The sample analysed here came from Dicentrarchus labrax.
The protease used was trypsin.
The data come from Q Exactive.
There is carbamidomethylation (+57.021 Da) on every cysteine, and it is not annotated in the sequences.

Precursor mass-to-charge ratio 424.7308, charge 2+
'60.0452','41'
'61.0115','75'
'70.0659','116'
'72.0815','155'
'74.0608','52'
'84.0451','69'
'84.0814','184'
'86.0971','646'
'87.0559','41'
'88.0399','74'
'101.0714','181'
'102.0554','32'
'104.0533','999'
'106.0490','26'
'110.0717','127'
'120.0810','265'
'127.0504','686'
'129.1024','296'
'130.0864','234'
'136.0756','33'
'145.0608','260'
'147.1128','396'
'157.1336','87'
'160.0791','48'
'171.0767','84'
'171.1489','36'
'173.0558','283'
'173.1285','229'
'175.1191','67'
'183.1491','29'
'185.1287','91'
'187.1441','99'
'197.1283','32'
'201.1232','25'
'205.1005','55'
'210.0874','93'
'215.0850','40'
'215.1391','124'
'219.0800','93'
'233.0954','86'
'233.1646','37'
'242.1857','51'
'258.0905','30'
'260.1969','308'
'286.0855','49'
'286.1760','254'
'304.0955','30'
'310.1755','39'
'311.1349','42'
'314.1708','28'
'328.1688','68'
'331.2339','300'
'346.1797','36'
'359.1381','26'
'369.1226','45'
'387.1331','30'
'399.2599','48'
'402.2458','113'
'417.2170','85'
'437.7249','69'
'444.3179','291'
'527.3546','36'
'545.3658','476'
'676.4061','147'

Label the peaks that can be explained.
147.1128  y1 +K
260.1969  y2 +L
331.2339  y3 +A
444.3179  y4 +L
545.3658  y5 +T
676.4061  y6 +M
173.0558  b2 +GD
304.0955  b3 +M
129.1024  y1-H2O
130.0864  y1-NH3
242.1857  y2-H2O
527.3546  y5-H2O
286.0855  b3-H2O
387.1331  b4-H2O
145.0608  a2
157.1336  int(LA-CO)
185.1287  int(LA)
187.1441  int(TL-CO)
197.1283  int(TL-H2O)
205.1005  int(MT-CO)
215.0850  int(MT-H2O)
215.1391  int(TL)
233.0954  int(MT)
286.1760  int(TLA)
328.1688  int(MTL-H2O)
346.1797  int(MTL)
399.2599  int(TLAL)
417.2170  int(MTLA)
74.0608  immonium T
84.0814  immonium K-NH3
86.0971  immonium L/I
88.0399  immonium D
104.0533  immonium M

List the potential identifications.
GDMTLALK
Conf.: 99%

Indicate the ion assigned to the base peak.
The identity of the m/z 104.0533 peak is immonium M: the immonium ion of methionine.

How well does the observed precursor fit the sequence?
That is an error of -0.3 ppm, since the calculated m/z is 424.7309.

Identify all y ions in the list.
y1, y2, y3, y4, y5 and y6.

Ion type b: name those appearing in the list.
b2 and b3.